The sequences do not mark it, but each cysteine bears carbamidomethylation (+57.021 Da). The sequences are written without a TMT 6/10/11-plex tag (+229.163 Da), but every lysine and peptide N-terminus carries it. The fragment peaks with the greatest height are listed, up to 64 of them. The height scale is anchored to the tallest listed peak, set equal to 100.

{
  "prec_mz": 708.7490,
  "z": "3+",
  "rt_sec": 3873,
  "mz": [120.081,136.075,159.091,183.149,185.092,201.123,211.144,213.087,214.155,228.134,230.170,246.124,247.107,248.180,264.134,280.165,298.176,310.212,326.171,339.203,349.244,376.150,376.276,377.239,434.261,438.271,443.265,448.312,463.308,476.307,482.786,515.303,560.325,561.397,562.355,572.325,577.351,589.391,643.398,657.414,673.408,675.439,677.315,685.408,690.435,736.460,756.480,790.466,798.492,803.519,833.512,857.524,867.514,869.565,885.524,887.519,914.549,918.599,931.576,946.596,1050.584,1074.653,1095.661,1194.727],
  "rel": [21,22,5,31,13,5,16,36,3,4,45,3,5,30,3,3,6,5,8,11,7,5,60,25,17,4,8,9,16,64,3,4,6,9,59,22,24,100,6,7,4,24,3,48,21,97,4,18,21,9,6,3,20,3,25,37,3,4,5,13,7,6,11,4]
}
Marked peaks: 376.276 = y1 +K, 562.355 = y2 +W, 675.439 = y3 +I, 790.466 = y4 +D, 887.519 = y5 +P, 1050.584 = y6 +Y, 377.239 = b1 +F, 476.307 = b2 +V, 589.391 = b3 +I, 736.460 = b4 +F, 833.512 = b5 +P, 946.596 = b6 +I, 1074.653 = b7 +Q, 349.244 = a1, 448.312 = a2, 561.397 = a3, 918.599 = a6, 183.149 = internal PI-28, 185.092 = internal PD-28, 211.144 = internal PI, 213.087 = internal PD, 326.171 = internal PDI, 339.203 = internal PIQ, 376.150 = internal YPD, 120.081 = immonium F, 136.075 = immonium Y, 159.091 = immonium W, 230.170 = whole tag
Ranked matches:
1) FVIFPIQYPDIWK | 0.99
PTMs: only the fixed ones | Molecular formula: C102[13C]8H160N18[15N]2O22 | Error: +1.2 ppm | Explained intensity: 67% | Backbone bonds with an ion: 12 of 12 | Taxon: Rattus norvegicus | Observed mass: 2123.225 Da | Residues the ladder does not order: none

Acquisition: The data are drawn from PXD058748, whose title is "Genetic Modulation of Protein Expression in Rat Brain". Sample species: Rattus norvegicus. Enzymatic digestion was performed using trypsin. Recorded with HCD fragmentation (instrument: Orbitrap Fusion).